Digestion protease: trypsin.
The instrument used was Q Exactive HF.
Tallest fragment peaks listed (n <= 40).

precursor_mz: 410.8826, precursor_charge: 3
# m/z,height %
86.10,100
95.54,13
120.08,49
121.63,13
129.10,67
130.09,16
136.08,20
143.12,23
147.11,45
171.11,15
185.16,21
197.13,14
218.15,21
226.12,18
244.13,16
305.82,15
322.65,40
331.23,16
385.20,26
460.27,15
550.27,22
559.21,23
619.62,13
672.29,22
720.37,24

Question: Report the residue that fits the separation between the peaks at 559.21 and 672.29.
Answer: Delta = 113.08; match: leucine or isoleucine (L/I) (residue mass 113.08).

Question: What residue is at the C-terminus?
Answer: Lysine, i.e. K.

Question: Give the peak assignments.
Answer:
mz,ion
86.10,immonium L/I
129.10,y1-H2O
130.09,y1-NH3
147.11,y1
218.15,y2
331.23,y3
460.27,y4
559.21,b5
672.29,b6

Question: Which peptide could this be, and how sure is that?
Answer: GDDRDLVELAK, 0.99

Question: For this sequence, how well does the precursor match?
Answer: The calculated m/z equals 410.8823; accordingly, the error equals +0.6 ppm.

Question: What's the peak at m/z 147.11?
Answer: The ion y1 accounts for m/z 147.11: the last residue (K), charge 1+.